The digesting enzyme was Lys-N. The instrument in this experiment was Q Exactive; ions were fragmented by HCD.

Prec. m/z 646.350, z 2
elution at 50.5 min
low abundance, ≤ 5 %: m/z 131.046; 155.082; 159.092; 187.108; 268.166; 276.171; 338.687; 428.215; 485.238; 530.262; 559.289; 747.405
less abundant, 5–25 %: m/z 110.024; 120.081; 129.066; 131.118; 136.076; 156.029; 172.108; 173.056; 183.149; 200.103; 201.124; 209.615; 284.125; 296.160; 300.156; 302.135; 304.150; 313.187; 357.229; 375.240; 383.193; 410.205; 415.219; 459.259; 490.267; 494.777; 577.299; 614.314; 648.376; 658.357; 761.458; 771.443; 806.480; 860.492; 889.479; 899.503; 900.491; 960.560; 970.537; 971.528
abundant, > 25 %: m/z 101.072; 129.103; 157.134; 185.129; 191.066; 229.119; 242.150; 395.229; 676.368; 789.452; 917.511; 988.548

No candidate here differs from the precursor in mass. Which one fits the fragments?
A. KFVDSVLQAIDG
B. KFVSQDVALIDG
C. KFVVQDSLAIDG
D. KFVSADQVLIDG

KFVDSVLQAIDG, choice A. Looking at matched b and y ions, we get 14 for A, 6 for B, 8 for C and 6 for D.

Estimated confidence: 0.99
Peak labels: 101.072 (immonium Q); 120.081 (immonium F); 157.134 (internal AI-CO); 172.108 (internal QA-CO); 173.056 (y2-H2O); 185.129 (internal AI); 187.108 (internal SV); 191.066 (y2); 200.103 (internal QA); 201.124 (internal ID-CO); 229.119 (internal ID); 242.150 (internal LQ); 276.171 (b2); 284.125 (internal VDS-H2O); 300.156 (internal AID); 302.135 (internal VDS); 304.150 (y3); 313.187 (internal LQA); 338.687 (b6^2+); 357.229 (b3-H2O); 375.240 (b3); 395.229 (b7^2+); 415.219 (internal DSVL); 428.215 (internal QAID); 459.259 (b8^2+); 485.238 (y5-H2O); 490.267 (b4); 494.777 (b9^2+); 559.289 (b5-H2O); 577.299 (b5); 648.376 (a6); 658.357 (b6-H2O); 676.368 (b6); 761.458 (a7); 771.443 (b7-H2O); 789.452 (b7); 899.503 (b8-H2O); 900.491 (b8-NH3); 917.511 (b8); 970.537 (b9-H2O); 971.528 (b9-NH3); 988.548 (b9)